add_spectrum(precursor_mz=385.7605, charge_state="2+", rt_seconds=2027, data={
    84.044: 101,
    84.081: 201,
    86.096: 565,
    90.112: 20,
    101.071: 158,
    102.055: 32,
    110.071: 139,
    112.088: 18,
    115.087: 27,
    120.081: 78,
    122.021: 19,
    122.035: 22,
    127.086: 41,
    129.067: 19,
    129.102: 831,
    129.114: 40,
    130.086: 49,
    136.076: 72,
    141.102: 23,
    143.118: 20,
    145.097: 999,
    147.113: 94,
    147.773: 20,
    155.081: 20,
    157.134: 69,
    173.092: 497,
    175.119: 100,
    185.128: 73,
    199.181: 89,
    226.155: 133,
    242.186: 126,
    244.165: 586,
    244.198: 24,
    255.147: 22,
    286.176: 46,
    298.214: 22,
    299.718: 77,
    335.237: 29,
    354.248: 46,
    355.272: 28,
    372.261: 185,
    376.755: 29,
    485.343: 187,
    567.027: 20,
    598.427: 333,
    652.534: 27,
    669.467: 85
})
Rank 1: TALLKPK, 0.99
Mods: none
Monoisotopic mass: 769.5062 Da
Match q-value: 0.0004
Protein: DNA-directed RNA polymerase subunit alpha (rpoA, Q1LI63)
Location: 3-9
Termini: one end was not made by the enzyme
Labelled peaks:
- 147.11: y1
- 244.17: y2
- 372.26: y3
- 485.34: y4
- 598.43: y5
- 299.72: y5^2
- 669.47: y6
- 335.24: y6^2
- 173.09: b2
- 286.18: b3
- 129.10: y1-H2O
- 130.09: y1-NH3
- 226.16: y2-H2O
- 354.25: y3-H2O
- 155.08: b2-H2O
- 145.10: a2
- 376.76: precursor-H2O^2
- 157.13: int(AL-CO)
- 185.13: int(AL)
- 242.19: int(LK)
- 298.21: int(ALL)
- 355.27: int(LLK)
- 84.08: K-NH3 immonium
- 86.10: L/I immonium

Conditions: Species: Cupriavidus metallidurans CH34. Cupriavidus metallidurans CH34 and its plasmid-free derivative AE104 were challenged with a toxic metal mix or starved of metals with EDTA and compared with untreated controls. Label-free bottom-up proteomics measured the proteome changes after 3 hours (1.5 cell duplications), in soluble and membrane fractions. Ultrasonication, ultracentrifugation into soluble and membrane fractions, SP3 digestion with trypsin/Lys-C, C18 cleanup; 180 min nanoLC gradient, Orbitrap Exploris 480 with FAIMS, label-free. The sample: medium: Tris-buffered mineral salt medium with sodium gluconate. The peptides result from digestion with trypsin. Instrument = Orbitrap Exploris 480; fragmentation = HCD.